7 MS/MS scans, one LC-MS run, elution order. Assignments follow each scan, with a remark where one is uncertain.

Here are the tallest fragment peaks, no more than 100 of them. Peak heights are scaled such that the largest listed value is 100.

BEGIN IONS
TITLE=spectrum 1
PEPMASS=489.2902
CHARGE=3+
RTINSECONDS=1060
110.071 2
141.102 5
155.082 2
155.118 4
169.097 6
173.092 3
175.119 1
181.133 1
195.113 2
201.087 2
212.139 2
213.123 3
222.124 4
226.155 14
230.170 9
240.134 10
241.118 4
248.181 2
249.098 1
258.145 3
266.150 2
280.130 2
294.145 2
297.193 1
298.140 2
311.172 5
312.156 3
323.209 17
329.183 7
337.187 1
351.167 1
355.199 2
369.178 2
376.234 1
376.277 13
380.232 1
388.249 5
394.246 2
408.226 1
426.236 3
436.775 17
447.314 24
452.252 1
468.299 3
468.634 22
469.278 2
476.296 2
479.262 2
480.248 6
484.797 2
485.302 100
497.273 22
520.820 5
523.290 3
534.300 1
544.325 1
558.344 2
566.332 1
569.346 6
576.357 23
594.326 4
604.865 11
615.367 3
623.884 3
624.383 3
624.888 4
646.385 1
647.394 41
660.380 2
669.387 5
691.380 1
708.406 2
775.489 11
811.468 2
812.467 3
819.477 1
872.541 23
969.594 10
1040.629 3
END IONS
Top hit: no confident match
Measured neutral mass: 1464.849 Da

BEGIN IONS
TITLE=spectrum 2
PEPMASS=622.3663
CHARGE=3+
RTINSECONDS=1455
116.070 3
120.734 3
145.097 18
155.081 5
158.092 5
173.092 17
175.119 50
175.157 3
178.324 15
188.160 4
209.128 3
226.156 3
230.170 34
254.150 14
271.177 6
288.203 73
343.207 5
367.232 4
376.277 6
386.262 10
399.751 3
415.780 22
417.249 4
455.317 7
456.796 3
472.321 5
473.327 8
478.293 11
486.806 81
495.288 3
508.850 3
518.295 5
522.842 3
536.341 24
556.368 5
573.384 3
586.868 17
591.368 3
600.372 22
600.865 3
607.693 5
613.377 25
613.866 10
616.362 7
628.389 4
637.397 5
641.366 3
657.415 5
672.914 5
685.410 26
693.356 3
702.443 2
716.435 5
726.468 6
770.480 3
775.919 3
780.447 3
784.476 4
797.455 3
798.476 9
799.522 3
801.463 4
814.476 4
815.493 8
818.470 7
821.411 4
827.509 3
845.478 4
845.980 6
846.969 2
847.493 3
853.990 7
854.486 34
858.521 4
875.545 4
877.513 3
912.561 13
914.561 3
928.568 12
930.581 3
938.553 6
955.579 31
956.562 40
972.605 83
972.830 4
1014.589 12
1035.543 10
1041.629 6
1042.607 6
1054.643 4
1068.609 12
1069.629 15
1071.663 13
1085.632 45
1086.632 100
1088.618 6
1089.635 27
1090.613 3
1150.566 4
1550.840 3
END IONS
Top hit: (+229.16)-KK(+229.16)DLTQTASSTAR - favoured, 65%; or K(+229.16)K(+229.16)DLTQTASSTAR - outside chance, 25%
The site of the modification is ambiguous.
Measured neutral mass: 1864.077 Da
Peaks accounted for under the best match: 175.12 = y1; 693.36 = y7; 821.41 = y8; 1035.54 = y10; 1150.57 = y11; 415.78 = b3^2+; 472.32 = b4^2+; 522.84 = b5^2+; 586.87 = b6^2+; 637.40 = b7^2+; 672.91 = b8^2+; 716.44 = b9^2+; 845.98 = b12^2+; 158.09 = y1-17; 628.39 = b7-18^2+; 801.46 = b11-18^2+; 616.36 = precursor-18^3+; 230.17 = whole tag

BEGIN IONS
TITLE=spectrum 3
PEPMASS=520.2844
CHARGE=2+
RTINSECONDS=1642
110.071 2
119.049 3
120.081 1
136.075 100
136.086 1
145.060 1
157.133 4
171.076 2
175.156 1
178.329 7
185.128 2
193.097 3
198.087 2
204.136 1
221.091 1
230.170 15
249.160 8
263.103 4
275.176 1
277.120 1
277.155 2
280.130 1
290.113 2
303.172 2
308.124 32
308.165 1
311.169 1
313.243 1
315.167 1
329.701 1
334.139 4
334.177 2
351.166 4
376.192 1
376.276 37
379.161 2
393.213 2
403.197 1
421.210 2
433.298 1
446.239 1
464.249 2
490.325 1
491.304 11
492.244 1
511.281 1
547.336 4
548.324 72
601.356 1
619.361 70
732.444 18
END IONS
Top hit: SGYLAGDK(+229.16) - secure, 99%
Elemental formula: C43[13C]4H75N10[15N]O15
Calculated mass: 1038.5549 Da
Error: -0.6 ppm
Measured neutral mass: 1038.554 Da
Peaks accounted for: 376.28 = y1; 491.30 = y2; 548.32 = y3; 619.36 = y4; 732.44 = y5; 145.06 = b2; 308.12 = b3; 421.21 = b4; 492.24 = b5; 601.36 = y4-18; 290.11 = b3-18; 403.20 = b4-18; 280.13 = a3; 393.21 = a4; 464.25 = a5; 511.28 = precursor-18^2+; 157.13 = LA-28 internal; 185.13 = LA internal; 193.10 = GY-28 internal; 221.09 = GY internal; 249.16 = YL-28 internal; 277.16 = YL internal; 334.18 = GYL internal; 136.08 = immonium Y; 230.17 = whole tag

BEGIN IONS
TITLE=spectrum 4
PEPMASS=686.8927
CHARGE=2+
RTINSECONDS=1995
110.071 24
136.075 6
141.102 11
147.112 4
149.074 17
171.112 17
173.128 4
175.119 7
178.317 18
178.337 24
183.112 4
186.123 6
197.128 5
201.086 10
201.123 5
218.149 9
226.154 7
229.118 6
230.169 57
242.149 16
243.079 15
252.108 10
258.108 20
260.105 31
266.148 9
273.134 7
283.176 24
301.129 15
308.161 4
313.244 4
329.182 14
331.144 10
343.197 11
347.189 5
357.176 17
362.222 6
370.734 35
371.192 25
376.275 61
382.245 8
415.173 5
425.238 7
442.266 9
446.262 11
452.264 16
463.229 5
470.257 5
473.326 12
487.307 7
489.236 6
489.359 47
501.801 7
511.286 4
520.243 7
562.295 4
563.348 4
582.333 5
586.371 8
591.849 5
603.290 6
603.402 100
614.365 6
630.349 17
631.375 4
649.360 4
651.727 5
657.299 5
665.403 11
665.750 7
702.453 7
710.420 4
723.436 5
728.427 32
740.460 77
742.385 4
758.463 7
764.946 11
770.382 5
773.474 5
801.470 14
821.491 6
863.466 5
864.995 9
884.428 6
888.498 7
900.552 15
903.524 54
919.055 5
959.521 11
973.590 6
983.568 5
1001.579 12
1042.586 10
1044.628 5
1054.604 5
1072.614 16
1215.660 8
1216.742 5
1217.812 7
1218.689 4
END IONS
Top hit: IGAEVYHNLK(+229.16) - secure, 99%
Elemental formula: C60[13C]4H102N15[15N]O17
Calculated mass: 1371.7713 Da
Error: -0.4 ppm
Measured neutral mass: 1371.771 Da
Peaks accounted for: 376.28 = y1; 489.36 = y2; 603.40 = y3; 740.46 = y4; 903.52 = y5; 452.26 = y5^2+; 501.80 = y6^2+; 630.35 = y9^2+; 171.11 = b2; 242.15 = b3; 371.19 = b4; 470.26 = b5; 770.38 = b7; 884.43 = b8; 586.37 = y3-17; 723.44 = y4-17; 343.20 = a4; 442.27 = a5; 742.39 = a7; 258.11 = GAE internal; 357.18 = GAEV internal; 415.17 = YHN internal; 110.07 = immonium H; 136.08 = immonium Y; 230.17 = whole tag

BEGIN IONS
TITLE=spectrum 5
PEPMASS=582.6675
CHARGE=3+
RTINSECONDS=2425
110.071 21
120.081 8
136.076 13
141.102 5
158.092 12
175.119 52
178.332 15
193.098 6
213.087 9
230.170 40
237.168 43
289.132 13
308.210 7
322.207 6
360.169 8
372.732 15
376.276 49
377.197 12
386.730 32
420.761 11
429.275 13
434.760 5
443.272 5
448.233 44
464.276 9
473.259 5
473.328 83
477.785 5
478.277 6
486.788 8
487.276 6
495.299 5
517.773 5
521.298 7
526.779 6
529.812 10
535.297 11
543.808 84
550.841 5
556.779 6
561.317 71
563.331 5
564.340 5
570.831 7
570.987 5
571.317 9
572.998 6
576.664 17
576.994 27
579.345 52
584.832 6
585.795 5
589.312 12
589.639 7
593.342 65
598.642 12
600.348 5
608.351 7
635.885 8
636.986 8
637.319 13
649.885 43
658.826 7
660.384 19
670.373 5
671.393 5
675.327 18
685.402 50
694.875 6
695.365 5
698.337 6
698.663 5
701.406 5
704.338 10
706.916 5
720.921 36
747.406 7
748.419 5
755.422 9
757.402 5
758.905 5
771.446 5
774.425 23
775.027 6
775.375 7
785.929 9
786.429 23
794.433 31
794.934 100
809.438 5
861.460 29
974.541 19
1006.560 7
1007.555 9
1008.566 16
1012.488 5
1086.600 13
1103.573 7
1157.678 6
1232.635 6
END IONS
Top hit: (+229.16)-KREELSNVLAAMR - probable, 95%
Elemental formula: C71[13C]4H133N22[15N]O22S
Calculated mass: 1744.9821 Da
Error: -0.8 ppm
Measured neutral mass: 1744.981 Da
Peaks accounted for: 175.12 = y1; 377.20 = y3; 448.23 = y4; 561.32 = y5; 660.38 = y6; 774.43 = y7; 861.46 = y8; 974.54 = y9; 1103.57 = y10; 1232.64 = y11; 694.88 = y12^2+; 322.21 = b3^2+; 386.73 = b4^2+; 443.27 = b5^2+; 486.79 = b6^2+; 1086.60 = b7; 543.81 = b7^2+; 593.34 = b8^2+; 649.89 = b9^2+; 685.40 = b10^2+; 720.92 = b11^2+; 158.09 = y1-17; 289.13 = y2-17; 360.17 = y3-17; 757.40 = y7-17; 755.42 = b4-17; 434.76 = b5-17^2+; 477.79 = b6-18^2+; 478.28 = b6-17^2+; 535.30 = b7-17^2+; 584.83 = b8-17^2+; 576.66 = precursor-18^3+; 576.99 = precursor-17^3+; 230.17 = whole tag

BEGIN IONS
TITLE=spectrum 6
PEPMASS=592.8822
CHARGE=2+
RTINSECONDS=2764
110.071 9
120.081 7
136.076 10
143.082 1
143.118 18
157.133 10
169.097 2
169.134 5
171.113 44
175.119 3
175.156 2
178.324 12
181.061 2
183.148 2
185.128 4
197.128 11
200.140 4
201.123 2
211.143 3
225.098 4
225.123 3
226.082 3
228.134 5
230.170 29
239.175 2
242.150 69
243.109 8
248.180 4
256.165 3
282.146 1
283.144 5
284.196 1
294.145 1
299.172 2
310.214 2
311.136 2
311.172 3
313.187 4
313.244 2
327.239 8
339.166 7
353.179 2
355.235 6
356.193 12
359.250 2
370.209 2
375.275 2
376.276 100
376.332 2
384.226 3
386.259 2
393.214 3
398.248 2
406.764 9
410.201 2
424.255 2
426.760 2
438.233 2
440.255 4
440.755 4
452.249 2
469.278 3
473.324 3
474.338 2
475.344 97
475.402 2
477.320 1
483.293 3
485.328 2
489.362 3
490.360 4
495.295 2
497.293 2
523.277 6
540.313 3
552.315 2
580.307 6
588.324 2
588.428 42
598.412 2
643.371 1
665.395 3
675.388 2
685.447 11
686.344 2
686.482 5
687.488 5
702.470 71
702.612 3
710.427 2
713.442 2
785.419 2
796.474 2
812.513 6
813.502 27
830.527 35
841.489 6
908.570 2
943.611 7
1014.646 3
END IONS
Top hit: VAALQNLVK(+229.16) - secure, 99%
Elemental formula: C51[13C]4H98N13[15N]O14
Calculated mass: 1183.7491 Da
Error: +0.6 ppm
Measured neutral mass: 1183.750 Da
Peaks accounted for: 376.28 = y1; 475.34 = y2; 588.43 = y3; 702.47 = y4; 830.53 = y5; 943.61 = y6; 1014.65 = y7; 171.11 = b2; 242.15 = b3; 355.24 = b4; 483.29 = b5; 710.43 = b7; 359.25 = y1-17; 685.45 = y4-17; 813.50 = y5-17; 580.31 = b6-17; 143.12 = a2; 327.24 = a4; 143.08 = AA internal; 157.13 = AL-28 internal; 185.13 = AL internal; 200.14 = NL-28 internal; 228.13 = NL internal; 243.11 = QN internal; 256.17 = AAL internal; 313.19 = ALQ internal; 356.19 = LQN internal; 384.23 = AALQ internal; 469.28 = LQNL internal; 230.17 = whole tag

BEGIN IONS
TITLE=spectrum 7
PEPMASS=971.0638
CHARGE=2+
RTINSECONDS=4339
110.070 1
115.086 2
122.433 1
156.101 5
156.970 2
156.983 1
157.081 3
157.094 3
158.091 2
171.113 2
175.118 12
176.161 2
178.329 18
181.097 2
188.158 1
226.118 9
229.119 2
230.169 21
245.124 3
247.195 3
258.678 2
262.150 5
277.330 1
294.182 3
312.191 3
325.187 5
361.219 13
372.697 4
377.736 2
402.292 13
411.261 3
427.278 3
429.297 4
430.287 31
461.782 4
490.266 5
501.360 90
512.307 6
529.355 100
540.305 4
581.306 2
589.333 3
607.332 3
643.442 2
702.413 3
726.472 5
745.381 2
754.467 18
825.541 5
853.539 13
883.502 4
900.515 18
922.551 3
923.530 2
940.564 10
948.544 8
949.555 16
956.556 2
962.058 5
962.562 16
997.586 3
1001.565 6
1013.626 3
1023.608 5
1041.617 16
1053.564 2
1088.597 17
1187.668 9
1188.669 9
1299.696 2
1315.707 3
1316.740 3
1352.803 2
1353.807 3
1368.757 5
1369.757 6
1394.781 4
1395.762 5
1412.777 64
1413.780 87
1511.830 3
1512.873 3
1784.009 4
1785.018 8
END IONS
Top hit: (+229.16)-K(+72.02)VPQVSTPTLVEVSR - favoured, 75%
Measured neutral mass: 1940.113 Da
Peaks accounted for: 175.12 = y1; 262.15 = y2; 361.22 = y3; 490.27 = y4; 589.33 = y5; 702.41 = y6; 900.52 = y8; 1001.57 = y9; 1088.60 = y10; 1187.67 = y11; 1315.71 = y12; 1412.78 = y13; 1511.83 = y14; 430.29 = b1; 529.36 = b2; 754.47 = b4; 853.54 = b5; 940.56 = b6; 1041.62 = b7; 1352.80 = b10; 158.09 = y1-17; 245.12 = y2-17; 883.50 = y8-17; 1394.78 = y13-18; 1395.76 = y13-17; 922.55 = b6-18; 923.53 = b6-17; 1023.61 = b7-18; 512.31 = b7-18^2+; 402.29 = a1; 501.36 = a2; 726.47 = a4; 825.54 = a5; 1013.63 = a7; 962.06 = precursor-18^2+; 962.56 = precursor-17^2+; 226.12 = PQ internal; 229.12 = VE internal; 294.18 = PTL-18 internal; 312.19 = PTL internal; 325.19 = VPQ internal; 411.26 = PTLV internal; 540.31 = PTLVE internal; 230.17 = whole tag; 1188.67 = y11 13C; 1353.81 = b10 13C; 1413.78 = y13 13C

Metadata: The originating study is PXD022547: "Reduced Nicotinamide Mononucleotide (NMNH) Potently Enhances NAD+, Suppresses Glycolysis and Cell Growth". Species of origin: Homo sapiens. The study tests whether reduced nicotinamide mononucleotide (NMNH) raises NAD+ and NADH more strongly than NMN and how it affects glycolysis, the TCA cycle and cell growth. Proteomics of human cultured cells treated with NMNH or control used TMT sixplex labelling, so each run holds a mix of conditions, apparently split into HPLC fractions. enzyme=trypsin. MS/MS on Orbitrap Fusion Lumos, fragmentation by HCD.